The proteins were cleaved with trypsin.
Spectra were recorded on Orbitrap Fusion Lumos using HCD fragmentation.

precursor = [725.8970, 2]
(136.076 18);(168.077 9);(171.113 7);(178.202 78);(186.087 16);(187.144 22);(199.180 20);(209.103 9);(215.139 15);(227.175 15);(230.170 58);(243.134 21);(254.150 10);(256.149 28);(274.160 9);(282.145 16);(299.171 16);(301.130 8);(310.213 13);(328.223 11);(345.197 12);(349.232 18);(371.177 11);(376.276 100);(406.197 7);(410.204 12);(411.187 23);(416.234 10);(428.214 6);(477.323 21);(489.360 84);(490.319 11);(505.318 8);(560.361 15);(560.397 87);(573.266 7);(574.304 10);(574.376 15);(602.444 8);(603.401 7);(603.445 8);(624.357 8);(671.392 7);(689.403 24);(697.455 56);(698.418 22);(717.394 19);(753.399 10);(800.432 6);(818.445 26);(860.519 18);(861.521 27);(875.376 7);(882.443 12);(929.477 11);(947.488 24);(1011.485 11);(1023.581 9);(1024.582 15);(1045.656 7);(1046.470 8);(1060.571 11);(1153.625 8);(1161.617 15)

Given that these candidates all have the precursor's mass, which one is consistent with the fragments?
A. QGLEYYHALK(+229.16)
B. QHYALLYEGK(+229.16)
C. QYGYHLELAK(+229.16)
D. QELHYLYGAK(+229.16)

Result: A, QGLEYYHALK(+229.16).

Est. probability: 0.99
Ions assigned:
  376.28 y1
  489.36 y2
  560.40 y3
  697.46 y4
  860.52 y5
  1023.58 y6
  186.09 b2
  299.17 b3
  428.21 b4
  624.36 y8-H2O(2+)
  168.08 b2-H2O
  282.15 b3-NH3
  410.20 b4-H2O
  411.19 b4-NH3
  573.27 b5-H2O
  171.11 internal-GL
  209.10 internal-HA
  215.14 internal-LE-CO
  243.13 internal-LE
  301.13 internal-YH
  406.20 internal-LEY
  136.08 imm(Y)
  230.17 cleaved tag